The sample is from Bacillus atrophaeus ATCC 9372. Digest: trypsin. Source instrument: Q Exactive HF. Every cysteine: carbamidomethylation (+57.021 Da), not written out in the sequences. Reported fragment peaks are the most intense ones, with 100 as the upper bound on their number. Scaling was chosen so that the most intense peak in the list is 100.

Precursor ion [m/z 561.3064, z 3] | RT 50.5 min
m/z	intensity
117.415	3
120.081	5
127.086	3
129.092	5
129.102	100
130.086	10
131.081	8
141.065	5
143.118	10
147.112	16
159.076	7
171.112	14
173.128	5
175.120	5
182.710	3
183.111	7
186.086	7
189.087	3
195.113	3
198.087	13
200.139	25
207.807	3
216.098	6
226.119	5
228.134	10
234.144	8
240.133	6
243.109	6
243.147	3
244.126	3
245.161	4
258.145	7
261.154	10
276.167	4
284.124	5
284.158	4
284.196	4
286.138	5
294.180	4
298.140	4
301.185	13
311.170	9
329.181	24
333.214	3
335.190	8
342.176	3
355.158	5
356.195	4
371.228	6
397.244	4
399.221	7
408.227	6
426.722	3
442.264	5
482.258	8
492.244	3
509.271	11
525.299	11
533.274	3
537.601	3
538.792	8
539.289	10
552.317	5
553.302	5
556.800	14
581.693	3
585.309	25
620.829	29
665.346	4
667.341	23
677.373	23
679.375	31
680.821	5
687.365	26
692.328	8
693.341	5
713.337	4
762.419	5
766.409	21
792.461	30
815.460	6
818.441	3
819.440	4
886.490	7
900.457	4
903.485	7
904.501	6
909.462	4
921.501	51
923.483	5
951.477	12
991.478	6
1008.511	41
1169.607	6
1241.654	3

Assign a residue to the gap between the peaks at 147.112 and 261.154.
That is a gap of 114.042, so it matches asparagine (N) (residue mass 114.043).

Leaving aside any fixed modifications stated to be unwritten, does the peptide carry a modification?
No, none to report.

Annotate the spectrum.
mz,ion
129.102,y1-H2O+
130.086,y1-NH3+
131.081,y2++
141.065,b2-H2O+
147.112,y1+
159.076,b2+
198.087,b3-H2O+
216.098,b3+
226.119,internal AGP
240.133,internal SGL-H2O
243.147,y2-H2O+
244.126,y2-NH3+
258.145,internal SGL
261.154,y2+
284.124,internal GPE
284.196,internal GLL
298.140,internal PEA
301.185,a4+
311.170,b4-H2O+
329.181,b4+
355.158,internal AGPE
371.228,internal SGLL
442.264,b5+
552.317,b7-H2O+
556.800,y10++
585.309,y11++
620.829,y12++
677.373,y13++
687.365,y6+
762.419,y15++
815.460,y7+
886.490,y8+
1169.607,y11+

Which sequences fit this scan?
ASGLLAGPEAKPVTENK [almost certain, 99%]

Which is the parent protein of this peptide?
6-phosphogluconate dehydrogenase, decarboxylating (BATR1942_10240, A0ABN3ZBJ5), residues 299 to 315.

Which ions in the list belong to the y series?
y1, y2, y6, y7, y8, y10, y11, y12, y13 and y15.